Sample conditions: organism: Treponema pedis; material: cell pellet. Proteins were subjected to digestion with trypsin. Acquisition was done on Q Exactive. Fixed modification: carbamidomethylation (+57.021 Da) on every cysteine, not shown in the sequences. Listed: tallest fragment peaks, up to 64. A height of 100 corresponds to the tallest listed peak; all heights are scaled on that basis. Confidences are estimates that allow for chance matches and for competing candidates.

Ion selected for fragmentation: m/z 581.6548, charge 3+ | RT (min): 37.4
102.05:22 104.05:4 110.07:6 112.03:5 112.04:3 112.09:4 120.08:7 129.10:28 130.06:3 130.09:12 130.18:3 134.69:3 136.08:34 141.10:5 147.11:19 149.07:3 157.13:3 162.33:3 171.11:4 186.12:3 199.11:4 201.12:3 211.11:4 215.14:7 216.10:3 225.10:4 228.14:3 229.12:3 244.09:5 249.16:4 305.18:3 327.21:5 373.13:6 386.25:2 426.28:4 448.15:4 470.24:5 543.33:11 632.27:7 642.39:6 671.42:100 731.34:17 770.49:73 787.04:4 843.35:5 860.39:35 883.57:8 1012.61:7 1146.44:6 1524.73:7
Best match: KMNEEVEIVGIRPTK (90%)
Modified residues: none
Elemental formula: C75H131N21O24S
Precursor mass error: +1.7 ppm
Backbone bonds with an ion: 6 of 14
From protein: Elongation factor Tu (tuf, S5ZR24)
Observed mass: 1741.943 Da
Cleavage: one end was not made by the enzyme
Explained peaks: [(671.42, "y6"), (770.49, "y7"), (860.39, "b7"), (129.10, "y1-H2O"), (102.05, "imm. E"), (147.11, "y1"), (731.34, "b6"), (130.09, "y1-NH3"), (883.57, "y8"), (632.27, "b5"), (1012.61, "y9"), (373.13, "int(NEE)"), (327.21, "int(GIR)"), (843.35, "b7-NH3"), (244.09, "int(NE)"), (199.11, "int(PT)"), (426.28, "int(VGIR)"), (104.05, "imm. M"), (171.11, "int(GI)"), (112.09, "imm. R-NH3"), (211.11, "int(EV-H2O)"), (201.12, "int(EV-CO)"), (229.12, "int(EV)")]